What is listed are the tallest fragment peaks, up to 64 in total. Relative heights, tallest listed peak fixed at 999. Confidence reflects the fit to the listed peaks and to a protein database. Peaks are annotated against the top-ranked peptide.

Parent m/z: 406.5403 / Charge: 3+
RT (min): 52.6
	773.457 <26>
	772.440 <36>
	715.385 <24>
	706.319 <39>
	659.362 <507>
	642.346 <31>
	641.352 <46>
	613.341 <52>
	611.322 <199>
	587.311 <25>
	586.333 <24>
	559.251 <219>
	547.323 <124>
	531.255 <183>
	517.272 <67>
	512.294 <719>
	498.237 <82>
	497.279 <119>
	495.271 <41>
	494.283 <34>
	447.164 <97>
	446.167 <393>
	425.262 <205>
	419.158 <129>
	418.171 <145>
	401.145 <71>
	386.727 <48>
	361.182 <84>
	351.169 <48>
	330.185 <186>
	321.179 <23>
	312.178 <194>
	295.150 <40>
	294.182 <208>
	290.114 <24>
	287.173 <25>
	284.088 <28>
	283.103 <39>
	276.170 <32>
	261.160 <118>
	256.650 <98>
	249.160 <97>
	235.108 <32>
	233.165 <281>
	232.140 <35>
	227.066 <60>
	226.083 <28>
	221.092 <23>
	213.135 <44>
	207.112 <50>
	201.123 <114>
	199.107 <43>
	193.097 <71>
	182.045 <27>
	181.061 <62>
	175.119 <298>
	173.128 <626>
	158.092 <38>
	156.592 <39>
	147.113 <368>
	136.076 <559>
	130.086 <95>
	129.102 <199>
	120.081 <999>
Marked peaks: 120.081 [immonium F], 512.294 [y4], 173.128 [internal SL-CO], 136.076 [immonium Y], 659.362 [y5], 446.167 [b4], 175.119 [y1], 233.165 [internal IF-CO], 559.251 [b5], 425.262 [y3], 312.178 [y2], 330.185 [y5^2], 531.255 [a5], 418.171 [a4], 261.160 [internal IF], 201.123 [internal SL], 256.650 [y4^2], 193.097 [internal GY-CO], 207.112 [internal FS-CO], 386.727 [y6^2], 641.352 [y5-H2O], 213.135 [y3^2], 495.271 [y4-NH3], 295.150 [y2-NH3], 156.592 [y2^2], 706.319 [b6], 283.103 [b3], 158.092 [y1-NH3], 772.440 [y6], 494.283 [y4-H2O], 235.108 [internal FS], 226.083 [b2], 221.092 [internal GY], 321.179 [y5-H2O^2]
Rank 1: QD[-18.0106]GYIFSLHR
Confidence: tentative, 40%
Neutral mass: 1216.599 Da

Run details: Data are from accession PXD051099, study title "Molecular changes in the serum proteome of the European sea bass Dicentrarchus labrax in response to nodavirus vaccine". Source organism: Dicentrarchus labrax. Experimental condition: material: blood serum. The proteins underwent trypsin digestion. The experiment used Orbitrap Exploris 480 as its mass spectrometer.